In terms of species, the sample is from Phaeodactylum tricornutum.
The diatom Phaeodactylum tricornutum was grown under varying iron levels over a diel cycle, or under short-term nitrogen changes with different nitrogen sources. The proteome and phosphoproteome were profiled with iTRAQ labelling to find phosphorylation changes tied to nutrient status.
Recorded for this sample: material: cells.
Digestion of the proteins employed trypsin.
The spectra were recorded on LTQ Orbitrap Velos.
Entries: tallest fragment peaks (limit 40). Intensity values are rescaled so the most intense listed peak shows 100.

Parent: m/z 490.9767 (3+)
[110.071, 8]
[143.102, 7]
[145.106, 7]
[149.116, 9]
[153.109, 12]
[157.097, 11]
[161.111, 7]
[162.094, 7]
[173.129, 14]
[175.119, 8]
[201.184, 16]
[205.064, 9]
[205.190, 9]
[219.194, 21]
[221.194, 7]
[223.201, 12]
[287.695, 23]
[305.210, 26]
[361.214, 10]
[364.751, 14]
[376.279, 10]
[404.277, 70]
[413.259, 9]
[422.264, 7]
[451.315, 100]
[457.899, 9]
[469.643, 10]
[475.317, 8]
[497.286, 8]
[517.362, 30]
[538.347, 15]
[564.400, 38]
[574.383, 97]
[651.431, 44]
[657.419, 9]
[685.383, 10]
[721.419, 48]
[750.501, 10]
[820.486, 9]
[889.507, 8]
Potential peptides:
#1 [iTRAQ8plex]-VIGM[Oxidation]VSIK[iTRAQ8plex], probability 99%
Chemical formula: C52[13C]14H119N15[15N]2O17S
Theoretical neutral mass: 1469.9101 Da
Precursor error: -1.2 ppm
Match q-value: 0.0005
Organism: Phaeodactylum tricornutum
Neutral mass: 1469.908 Da
Order not shown by the fragments: none
Identified fragments: 205.064 int GM[Oxidation] | 305.210 whole tag | 404.277 b1 | 451.315 y1 | 469.643 parent-CH4SO(3+) | 517.362 b2 | 564.400 y2 | 574.383 b3 | 651.431 y3 | 657.419 b4-CH4SO | 721.419 b4 | 750.501 y4 | 820.486 b5 | 889.507 b6-H2O